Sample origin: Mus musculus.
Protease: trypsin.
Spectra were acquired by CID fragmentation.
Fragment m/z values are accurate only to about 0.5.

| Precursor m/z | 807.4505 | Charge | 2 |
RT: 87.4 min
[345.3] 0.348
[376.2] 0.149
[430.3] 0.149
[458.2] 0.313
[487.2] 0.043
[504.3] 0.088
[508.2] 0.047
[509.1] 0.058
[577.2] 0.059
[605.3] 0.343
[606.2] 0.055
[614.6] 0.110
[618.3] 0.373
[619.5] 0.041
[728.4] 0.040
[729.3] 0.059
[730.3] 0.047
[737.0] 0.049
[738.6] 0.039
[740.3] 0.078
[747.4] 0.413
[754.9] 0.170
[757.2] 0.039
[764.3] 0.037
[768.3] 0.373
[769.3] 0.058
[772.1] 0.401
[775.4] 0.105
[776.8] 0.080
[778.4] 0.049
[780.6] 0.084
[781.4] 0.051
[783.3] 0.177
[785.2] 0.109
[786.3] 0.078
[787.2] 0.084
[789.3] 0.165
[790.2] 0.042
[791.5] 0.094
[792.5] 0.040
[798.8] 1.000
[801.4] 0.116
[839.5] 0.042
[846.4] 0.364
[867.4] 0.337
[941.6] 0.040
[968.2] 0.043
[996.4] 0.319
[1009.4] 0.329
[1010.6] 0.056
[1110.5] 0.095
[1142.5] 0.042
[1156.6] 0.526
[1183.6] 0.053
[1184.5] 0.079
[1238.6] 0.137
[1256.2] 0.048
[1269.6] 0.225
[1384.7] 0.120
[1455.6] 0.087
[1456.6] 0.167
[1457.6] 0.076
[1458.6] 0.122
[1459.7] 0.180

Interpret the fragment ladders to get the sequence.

The 2+ precursor ion, m/z 807.4505, has neutral mass 1612.886 Da.

For the y series, read from the C-terminus and start from water plus a proton (19.018):
y1 376.2: +357.2 = K(+229.16)
y2 504.3: +128.1 = Q
y3 618.3: +114.0 = N
y4 747.4: +129.1 = E
y5 846.4: +99.0 = V
y6 1009.4: +163.0 = Y
y7 1156.6: +147.2 = F
y8 1269.6: +113.0 = L/I
The gap from the last y ion to the whole peptide (MH+) is 344.3, which corresponds to D with the terminal +229.16

b ladder from the N-terminus, baseline proton = 1.007:
b1 345.3: +344.3 = D with the terminal +229.16
b2 458.2: +112.9 = L/I
b3 605.3: +147.1 = F
b4 768.3: +163.0 = Y
b5 867.4: +99.1 = V
b6 996.4: +129.0 = E
b7 1110.5: +114.1 = N
b8 1238.6: +128.1 = Q
Beyond the last b ion, up to the whole peptide (MH+, less water): 357.3 = K(+229.16)

(tmt)-DIFYVENQK(tmt) is the matched peptide, and its calculated mass is 1612.887 Da. The ladders do not distinguish L from I.

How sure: very strong, 99%
Identified fragments: b1 (345.3), y1 (376.2), a2 (430.3), b2 (458.2), y2-NH3 (487.2), y2 (504.3), a3 (577.2), b3 (605.3), b3 isotope (606.2), y3 (618.3), y3 isotope (619.5), y4-H2O (729.3), a4 (740.3), y4 (747.4), b4 (768.3), b4 isotope (769.3), parent-H2O 2+ (798.8), a5 (839.5), y5 (846.4), b5 (867.4), b6 (996.4), y6 (1009.4), b7 (1110.5), y7 (1156.6), b8 (1238.6), y8 (1269.6)